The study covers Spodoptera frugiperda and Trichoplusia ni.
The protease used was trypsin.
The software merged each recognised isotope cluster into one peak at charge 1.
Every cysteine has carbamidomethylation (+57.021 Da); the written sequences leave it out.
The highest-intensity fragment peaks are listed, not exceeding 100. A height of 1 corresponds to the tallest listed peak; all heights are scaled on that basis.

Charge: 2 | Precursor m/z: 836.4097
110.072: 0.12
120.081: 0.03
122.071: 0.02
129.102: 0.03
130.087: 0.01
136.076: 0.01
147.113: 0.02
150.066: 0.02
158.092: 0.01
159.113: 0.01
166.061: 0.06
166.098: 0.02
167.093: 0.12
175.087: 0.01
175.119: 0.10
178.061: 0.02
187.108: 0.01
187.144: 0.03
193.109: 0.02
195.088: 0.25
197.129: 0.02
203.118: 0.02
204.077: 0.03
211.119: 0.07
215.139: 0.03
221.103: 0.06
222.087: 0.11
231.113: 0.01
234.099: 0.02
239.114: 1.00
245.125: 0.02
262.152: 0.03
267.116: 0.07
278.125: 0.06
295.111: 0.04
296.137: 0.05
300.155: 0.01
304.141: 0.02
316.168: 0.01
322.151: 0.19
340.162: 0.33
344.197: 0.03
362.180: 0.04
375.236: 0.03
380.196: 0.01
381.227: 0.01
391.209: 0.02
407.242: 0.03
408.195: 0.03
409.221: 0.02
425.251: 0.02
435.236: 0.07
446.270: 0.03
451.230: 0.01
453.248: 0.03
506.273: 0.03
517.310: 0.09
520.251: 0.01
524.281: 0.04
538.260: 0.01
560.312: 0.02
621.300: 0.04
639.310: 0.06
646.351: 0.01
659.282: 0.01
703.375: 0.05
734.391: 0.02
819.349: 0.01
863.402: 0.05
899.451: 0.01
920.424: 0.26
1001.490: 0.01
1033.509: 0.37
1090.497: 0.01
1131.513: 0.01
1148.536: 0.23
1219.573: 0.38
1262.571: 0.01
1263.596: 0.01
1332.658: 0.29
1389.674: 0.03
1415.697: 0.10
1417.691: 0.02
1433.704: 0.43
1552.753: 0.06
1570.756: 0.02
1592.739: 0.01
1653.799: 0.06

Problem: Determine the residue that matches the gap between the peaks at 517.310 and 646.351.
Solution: Subtraction gives 129.041, which matches the residue mass of glutamate (E) (129.043).

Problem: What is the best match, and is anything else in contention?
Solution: THTIADLGCGEAALSR [99%]

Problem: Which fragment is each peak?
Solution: 175.119: y1; 262.152: y2; 375.236: y3; 446.270: y4; 517.310: y5; 646.351: y6; 703.375: y7; 863.402: y8; 920.424: y9; 1033.509: y10; 1148.536: y11; 1219.573: y12; 1332.658: y13; 1433.704: y14; 1570.756: y15; 239.114: b2; 340.162: b3; 453.248: b4; 524.281: b5; 639.310: b6; 158.092: y1-NH3; 245.125: y2-NH3; 1131.513: y11-NH3; 1415.697: y14-H2O; 1552.753: y15-H2O; 221.103: b2-H2O; 322.151: b3-H2O; 435.236: b4-H2O; 506.273: b5-H2O; 621.300: b6-H2O; 211.119: a2; 425.251: a4; 187.144: int. TI-CO; 197.129: int. TI-H2O; 215.139: int. TI; 300.155: int. IAD; 110.072: Imm-H